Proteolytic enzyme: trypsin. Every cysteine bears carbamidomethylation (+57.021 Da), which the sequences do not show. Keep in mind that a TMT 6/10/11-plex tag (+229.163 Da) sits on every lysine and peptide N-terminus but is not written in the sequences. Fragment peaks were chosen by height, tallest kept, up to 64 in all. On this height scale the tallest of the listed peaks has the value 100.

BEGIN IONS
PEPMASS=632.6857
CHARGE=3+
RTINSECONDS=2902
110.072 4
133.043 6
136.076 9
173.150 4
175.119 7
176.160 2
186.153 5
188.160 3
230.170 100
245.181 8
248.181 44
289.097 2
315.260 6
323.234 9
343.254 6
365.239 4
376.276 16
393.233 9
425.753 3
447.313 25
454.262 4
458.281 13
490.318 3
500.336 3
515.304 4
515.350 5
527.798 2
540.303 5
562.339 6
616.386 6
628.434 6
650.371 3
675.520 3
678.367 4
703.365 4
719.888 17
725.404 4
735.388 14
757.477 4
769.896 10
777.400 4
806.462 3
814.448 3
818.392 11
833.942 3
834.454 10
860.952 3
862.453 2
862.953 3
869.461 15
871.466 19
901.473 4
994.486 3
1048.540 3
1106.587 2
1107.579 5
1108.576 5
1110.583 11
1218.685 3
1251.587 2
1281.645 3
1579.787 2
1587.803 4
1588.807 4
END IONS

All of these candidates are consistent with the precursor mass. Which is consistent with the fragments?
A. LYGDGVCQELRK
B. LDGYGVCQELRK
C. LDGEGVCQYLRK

Option B.

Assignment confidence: 0.99
Fragment ions: 376.276 = y1, 323.234 = y3++, 1218.685 = y8, 719.888 = y10++, 777.400 = y11++, 343.254 = b1, 458.281 = b2, 515.304 = b3, 678.367 = b4, 735.388 = b5, 834.454 = b6, 994.486 = b7, 1251.587 = b9, 515.350 = y2-NH3, 628.434 = y3-NH3, 757.477 = y4-NH3, 315.260 = a1, 650.371 = a4, 806.462 = a6, 133.043 = C(cam) immonium, 136.076 = Y immonium, 230.170 = intact tag